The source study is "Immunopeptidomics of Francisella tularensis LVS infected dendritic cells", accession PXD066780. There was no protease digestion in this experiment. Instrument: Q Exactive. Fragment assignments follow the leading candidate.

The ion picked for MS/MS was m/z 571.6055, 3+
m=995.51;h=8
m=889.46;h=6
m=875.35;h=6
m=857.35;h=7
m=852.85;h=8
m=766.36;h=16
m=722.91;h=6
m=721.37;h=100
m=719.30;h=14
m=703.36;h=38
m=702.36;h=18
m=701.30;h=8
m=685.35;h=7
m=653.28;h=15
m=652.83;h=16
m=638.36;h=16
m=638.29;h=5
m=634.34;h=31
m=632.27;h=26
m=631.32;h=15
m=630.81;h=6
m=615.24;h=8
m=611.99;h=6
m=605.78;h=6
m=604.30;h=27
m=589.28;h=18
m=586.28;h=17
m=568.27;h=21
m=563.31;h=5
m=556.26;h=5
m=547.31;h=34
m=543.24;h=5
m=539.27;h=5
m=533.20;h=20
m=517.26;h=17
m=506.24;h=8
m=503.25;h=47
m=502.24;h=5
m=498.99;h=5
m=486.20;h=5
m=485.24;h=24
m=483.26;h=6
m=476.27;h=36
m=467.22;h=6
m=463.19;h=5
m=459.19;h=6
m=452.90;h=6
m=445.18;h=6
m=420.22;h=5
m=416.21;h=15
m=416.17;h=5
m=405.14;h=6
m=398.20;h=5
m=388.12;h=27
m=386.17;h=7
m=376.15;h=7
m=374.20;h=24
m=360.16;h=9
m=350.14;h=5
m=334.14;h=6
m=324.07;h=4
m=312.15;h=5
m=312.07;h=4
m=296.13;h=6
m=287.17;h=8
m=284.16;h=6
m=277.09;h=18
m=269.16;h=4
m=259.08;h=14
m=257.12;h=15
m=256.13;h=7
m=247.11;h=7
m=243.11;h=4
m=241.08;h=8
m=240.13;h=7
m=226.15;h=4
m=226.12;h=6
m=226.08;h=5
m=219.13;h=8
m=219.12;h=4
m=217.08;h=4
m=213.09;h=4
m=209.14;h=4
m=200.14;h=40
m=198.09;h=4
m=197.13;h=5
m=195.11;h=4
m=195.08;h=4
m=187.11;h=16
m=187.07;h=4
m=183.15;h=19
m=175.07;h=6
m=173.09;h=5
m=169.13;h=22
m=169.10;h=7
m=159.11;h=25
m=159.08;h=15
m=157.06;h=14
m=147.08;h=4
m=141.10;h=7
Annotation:
- y(2) +TV, 219.13
- y(4) +KE, 476.27
- y(5) +A, 547.31
- y(6) +S, 634.34
- y(7) +S, 721.37
- b(3) +GAQ, 257.12
- b(4) +E, 386.17
- b(5) +M[Oxidation], 533.20
- b(6) +V, 632.27
- b(7) +S, 719.30
- y(7)-H2O, 703.36
- y(9)-H2O, 889.46
- b(6)-CH4SO, 568.27
- b(6)-NH3, 615.24
- b(7)-H2O, 701.30
- b(9)-H2O, 875.35
- int SAK-H2O, 269.16
- int SAK, 287.17
- int M[Oxidation]VS, 334.14
- int SSAK, 374.20
- int EM[Oxidation]V, 376.15
- int QEM[Oxidation], 405.14
- int SAKE, 416.21
- int EM[Oxidation]VS, 463.19
Call: GAQEM[Oxidation]VSSSVSSAKETV [99%]
Chemical formula: C68H117N19O30S
Calculated monoisotopic mass: 1711.7934 Da
Precursor error: +0.7 ppm
Bonds covered: 10 of 16
From protein: Perilipin-3 (Plin3, Q9DBG5)
Residues: 131-147
Species: Mus musculus
Measured neutral mass: 1711.795 Da